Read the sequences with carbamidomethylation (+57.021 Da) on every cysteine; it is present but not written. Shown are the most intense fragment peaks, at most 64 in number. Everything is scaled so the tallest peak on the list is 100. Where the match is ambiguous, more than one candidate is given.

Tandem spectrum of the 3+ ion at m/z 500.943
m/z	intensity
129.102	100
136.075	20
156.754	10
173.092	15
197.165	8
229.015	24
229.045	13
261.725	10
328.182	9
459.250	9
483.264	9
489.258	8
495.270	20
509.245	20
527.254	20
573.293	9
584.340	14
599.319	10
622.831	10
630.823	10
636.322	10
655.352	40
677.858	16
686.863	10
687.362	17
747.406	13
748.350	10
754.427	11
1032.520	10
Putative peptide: KQVLDYVKEGGHK (confident)
Modified residues: none; Calculated mass: 1499.8096 Da; Matched intensity: 68%; Bonds covered: 9 of 12; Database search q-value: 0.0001; Protein: FERM, ARHGEF and pleckstrin domain-containing protein 1 (FARP1, Q9Y4F1); Taxon: Homo sapiens; Residues the ladder does not order: E9-H12
Fragment ions:
129.102	100	y1-H2O
136.075	20	imm(Y)
156.754	10	?
173.092	15	?
197.165	8	?
229.015	24	?
229.045	13	?
261.725	10	?
328.182	9	y6²⁺
459.250	9	y8²⁺
483.264	9	?
489.258	8	?
495.270	20	precursor-NH3³⁺
509.245	20	y5-H2O
527.254	20	y5
573.293	9	y10²⁺
584.340	14	b5
599.319	10	?
622.831	10	y11²⁺
630.823	10	?
636.322	10	?
655.352	40	y6
677.858	16	b12²⁺
686.863	10	y12²⁺
687.362	17	?
747.406	13	b6
748.350	10	?
754.427	11	y7
1032.520	10	y9

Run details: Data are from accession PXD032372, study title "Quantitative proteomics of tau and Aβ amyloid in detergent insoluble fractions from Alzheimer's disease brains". This one is from Homo sapiens. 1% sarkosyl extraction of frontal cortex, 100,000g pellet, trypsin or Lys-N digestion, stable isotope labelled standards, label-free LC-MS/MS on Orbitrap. Recorded for this sample: material: frontal cortex; clinical group: Alzheimer's disease. The protease here was Lys-N. Note that the data were acquired on Orbitrap Eclipse with HCD fragmentation.